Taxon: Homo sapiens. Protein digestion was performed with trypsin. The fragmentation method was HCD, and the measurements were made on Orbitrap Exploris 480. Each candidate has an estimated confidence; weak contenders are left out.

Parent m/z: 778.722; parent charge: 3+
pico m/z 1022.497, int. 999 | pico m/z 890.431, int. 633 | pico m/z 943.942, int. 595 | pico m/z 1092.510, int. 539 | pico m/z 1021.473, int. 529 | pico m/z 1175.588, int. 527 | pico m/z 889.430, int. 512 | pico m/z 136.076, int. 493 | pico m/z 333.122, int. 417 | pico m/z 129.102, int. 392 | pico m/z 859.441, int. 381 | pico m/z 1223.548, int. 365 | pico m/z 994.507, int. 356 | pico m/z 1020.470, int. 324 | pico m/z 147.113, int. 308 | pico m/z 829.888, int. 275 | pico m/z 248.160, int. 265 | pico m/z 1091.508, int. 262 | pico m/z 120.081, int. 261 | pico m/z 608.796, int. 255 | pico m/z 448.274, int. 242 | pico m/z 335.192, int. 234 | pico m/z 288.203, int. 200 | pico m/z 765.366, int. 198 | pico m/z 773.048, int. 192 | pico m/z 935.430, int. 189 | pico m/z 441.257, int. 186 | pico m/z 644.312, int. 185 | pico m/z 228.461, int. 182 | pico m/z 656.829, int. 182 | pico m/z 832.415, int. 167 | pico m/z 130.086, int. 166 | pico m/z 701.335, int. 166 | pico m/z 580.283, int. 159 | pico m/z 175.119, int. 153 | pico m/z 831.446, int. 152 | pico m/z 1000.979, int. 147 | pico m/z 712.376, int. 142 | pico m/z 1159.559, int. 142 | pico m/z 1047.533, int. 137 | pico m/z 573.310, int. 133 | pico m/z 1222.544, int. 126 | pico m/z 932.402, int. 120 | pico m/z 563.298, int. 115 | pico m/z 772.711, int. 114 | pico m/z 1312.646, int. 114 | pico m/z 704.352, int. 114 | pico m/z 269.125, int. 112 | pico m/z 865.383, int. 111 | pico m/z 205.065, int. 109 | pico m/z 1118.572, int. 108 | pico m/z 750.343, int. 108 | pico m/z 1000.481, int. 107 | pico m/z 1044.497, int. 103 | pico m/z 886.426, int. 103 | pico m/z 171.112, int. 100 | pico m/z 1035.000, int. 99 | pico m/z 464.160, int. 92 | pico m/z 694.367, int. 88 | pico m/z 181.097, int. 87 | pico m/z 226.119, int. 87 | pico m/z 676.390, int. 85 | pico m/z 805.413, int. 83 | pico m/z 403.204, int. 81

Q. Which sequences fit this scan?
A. RGQVPSSFYHGANQELDLSTK
Match probability: 0.99
Alternatives: none close

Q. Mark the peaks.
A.
147.11: y1+ +K
248.16: y2+ +T
335.19: y3+ +S
448.27: y4+ +L
563.30: y5+ +D
676.39: y6+ +L
1047.53: y9+ +NQE
1118.57: y10+ +A
1175.59: y11+ +G
1312.65: y12+ +H
656.83: y12++
441.26: b4+
712.38: b7+ +PSS
859.44: b8+ +F
1022.50: b9+ +Y
1159.56: b10+ +H
580.28: b10++
608.80: b11++ +G
644.31: b12++ +A
701.34: b13++ +N
765.37: b14++ +Q
829.89: b15++ +E
886.43: b16++ +L
943.94: b17++ +D
1000.48: b18++ +L
129.10: y1-H2O+
130.09: y1-NH3+
694.37: b7-H2O+
935.43: b17-NH3++
1035.00: b19-H2O++
831.45: a8+
994.51: a9+
772.71: parent-H2O+++
773.05: parent-NH3+++
120.08: Imm-F
136.08: Imm-Y
1000.98: b18++ isotope
Further peaks fit a co-eluting peptide: M(ox)GQMAMGGAMGINNR, 2+, precursor 777.84. Ions: y1+ 175.12, b2+ 205.07, b3+ 333.12, y3+ 403.20, b4+ 464.16, y5+ 573.31, y6+ 704.35, y9+ 889.43, y10+ 1020.47, y11+ 1091.51, y12+ 1222.54